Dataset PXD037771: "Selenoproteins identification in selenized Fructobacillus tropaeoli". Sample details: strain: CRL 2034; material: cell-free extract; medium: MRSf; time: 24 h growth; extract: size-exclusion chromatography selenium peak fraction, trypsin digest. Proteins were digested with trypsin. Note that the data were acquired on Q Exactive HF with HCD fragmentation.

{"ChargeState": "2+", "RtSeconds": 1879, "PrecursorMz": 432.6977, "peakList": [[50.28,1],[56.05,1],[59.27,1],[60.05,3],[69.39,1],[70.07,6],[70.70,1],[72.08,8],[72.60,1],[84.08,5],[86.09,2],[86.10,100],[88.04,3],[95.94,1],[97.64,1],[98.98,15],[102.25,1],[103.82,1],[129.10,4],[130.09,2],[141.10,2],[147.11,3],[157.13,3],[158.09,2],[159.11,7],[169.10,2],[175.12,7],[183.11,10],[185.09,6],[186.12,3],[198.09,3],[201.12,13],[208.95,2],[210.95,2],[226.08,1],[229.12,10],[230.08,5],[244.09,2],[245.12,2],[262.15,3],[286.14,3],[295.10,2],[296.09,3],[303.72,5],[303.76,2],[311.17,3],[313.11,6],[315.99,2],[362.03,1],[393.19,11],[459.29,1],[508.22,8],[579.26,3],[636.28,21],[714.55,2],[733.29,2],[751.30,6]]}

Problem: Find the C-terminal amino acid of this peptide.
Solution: Arginine [R].

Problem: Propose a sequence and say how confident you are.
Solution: LN(+0.98)GADMSR
Chance of being right: 99%

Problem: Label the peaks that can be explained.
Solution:
  60.05 imm S
  86.10 imm L/I
  88.04 imm D
  158.09 y1-NH3
  175.12 y1
  201.12 a2
  229.12 b2
  244.09 internal N(+0.98)GA
  245.12 y2-NH3
  262.15 y2
  286.14 b3
  393.19 y3
  508.22 y4
  579.26 y5
  636.28 y6
  733.29 y7-H2O
  751.30 y7

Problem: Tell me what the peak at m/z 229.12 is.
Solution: Assignment for m/z 229.12: b2, i.e. the first 2 residues (LN), charge 1+.

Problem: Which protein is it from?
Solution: Small ribosomal subunit protein uS3 (rpsC, A0A3F3H220), residues 165 to 172.

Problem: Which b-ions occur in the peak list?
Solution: b2 and b3.